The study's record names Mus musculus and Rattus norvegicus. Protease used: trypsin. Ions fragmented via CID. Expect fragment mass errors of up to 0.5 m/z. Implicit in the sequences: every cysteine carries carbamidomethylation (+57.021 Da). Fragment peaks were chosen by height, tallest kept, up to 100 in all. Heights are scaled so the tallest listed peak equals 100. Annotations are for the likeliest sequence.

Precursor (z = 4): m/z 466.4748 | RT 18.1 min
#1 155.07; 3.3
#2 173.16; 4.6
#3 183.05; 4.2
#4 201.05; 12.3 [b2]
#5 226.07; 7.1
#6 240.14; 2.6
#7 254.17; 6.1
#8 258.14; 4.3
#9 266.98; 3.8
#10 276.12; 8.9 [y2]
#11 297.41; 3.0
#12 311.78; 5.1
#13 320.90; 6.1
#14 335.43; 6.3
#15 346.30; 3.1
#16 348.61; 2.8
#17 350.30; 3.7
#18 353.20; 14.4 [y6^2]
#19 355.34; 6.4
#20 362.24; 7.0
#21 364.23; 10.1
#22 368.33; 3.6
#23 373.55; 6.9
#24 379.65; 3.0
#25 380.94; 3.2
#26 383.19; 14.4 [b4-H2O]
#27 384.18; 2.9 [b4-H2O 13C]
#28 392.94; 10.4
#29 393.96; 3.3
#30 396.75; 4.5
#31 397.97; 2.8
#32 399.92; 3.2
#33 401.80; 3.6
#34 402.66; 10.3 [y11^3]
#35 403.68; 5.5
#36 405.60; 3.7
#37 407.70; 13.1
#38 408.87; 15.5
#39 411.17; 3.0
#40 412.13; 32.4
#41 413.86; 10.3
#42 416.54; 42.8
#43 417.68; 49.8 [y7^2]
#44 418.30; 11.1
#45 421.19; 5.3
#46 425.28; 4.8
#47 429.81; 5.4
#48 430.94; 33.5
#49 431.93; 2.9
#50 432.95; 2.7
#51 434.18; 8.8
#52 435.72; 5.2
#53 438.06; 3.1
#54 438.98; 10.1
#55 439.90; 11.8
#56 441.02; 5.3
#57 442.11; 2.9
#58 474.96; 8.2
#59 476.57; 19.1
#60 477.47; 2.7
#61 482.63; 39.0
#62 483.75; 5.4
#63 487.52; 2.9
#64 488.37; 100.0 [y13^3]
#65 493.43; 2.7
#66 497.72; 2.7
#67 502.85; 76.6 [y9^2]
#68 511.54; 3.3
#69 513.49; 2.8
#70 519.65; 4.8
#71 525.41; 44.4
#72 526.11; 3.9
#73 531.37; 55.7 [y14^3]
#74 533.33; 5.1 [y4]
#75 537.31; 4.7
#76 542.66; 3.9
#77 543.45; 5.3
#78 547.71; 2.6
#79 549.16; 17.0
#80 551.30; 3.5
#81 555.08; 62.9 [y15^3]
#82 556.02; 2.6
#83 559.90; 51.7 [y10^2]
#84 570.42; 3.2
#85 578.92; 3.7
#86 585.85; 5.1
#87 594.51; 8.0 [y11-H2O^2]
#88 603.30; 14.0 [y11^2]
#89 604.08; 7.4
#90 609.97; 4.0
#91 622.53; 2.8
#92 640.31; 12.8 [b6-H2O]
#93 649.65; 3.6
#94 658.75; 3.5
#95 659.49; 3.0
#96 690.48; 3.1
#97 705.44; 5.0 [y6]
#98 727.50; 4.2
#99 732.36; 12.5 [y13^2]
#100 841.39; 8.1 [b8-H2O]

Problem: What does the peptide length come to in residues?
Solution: Number of residues: 17.

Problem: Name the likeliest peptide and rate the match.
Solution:
- EAAEKESNAVEGDKETR, confident, 99%